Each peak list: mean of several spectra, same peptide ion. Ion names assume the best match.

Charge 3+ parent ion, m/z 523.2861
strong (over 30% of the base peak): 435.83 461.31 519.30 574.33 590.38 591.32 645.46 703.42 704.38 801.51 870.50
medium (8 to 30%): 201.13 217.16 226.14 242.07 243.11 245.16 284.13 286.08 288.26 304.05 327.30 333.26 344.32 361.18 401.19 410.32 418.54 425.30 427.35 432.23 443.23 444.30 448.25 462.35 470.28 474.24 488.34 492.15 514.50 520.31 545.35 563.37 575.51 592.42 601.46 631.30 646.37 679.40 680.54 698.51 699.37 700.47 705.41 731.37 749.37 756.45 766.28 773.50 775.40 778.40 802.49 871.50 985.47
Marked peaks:
y3 +ASR: 333.26
y4 +Q: 461.31
y5 +I: 574.33
y6 +A: 645.46
y7 +Q: 773.50
y8 +P: 870.50
y8^2: 435.83
y9 +D: 985.47
b5: 470.28
y2-NH3: 245.16
y4-H2O: 443.23
y7-NH3: 756.45
b11-H2O^2: 545.35
a4: 327.30
y5 iso1: 575.51
y6 iso1: 646.37
y8 iso1: 871.50
Best hit: AIGIDIDPQAIQASR (confidence 99%)
Calculated monoisotopic mass: 1566.8366 Da
Share of listed intensity explained: 31%
Bond coverage: 8 of 14
Protein's organism: Escherichia coli

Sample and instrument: The sample was sourced from Escherichia coli. How were the ions fragmented? By HCD. Expect fragment mass errors of up to 0.5 m/z.